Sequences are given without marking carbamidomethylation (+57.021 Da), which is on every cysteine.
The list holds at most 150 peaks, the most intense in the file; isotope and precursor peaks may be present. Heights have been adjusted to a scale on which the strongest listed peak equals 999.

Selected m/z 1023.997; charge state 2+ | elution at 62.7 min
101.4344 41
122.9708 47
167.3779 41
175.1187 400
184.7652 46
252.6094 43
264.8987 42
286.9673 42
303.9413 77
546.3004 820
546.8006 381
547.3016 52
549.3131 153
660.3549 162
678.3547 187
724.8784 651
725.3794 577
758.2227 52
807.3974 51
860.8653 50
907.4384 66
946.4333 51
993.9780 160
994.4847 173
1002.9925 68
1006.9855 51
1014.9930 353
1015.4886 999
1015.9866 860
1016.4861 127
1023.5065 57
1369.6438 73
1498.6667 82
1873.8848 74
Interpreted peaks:
175.1187  y1
546.3004  y8(2+)
546.8006  y8(2+) M+1
547.3016  y8(2+) M+2
549.3131  y4
660.3549  y10(2+)
678.3547  y5
724.8784  y11(2+)
725.3794  y11(2+) M+1
807.3974  y6
1014.9930  precursor-18(2+)
1015.4886  precursor-17(2+)
1015.9866  precursor-17(2+) M+1
1016.4861  precursor-17(2+) M+2
1369.6438  b11
Possible peptides:
1) (-17.03)-QLMQDELDRKEEQVFR [strong, 90%]
Elemental formula: C87H139N25O30S | Matched intensity: 82% | Bond coverage: 7 of 15 | From protein: Unconventional myosin-Va (Myo5a, Q99104) | Organism: Mus musculus | Order not shown by the fragments: Q1-D5, L7-D8, R9-K10, Q13-F15

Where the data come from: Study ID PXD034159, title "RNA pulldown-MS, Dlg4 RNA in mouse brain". Organism of origin: Mus musculus. Sample details: material: brain lysate; extract: RNA pulldown eluate (biotin elution). Peptides were produced with trypsin as the protease. Instrument: Q Exactive HF.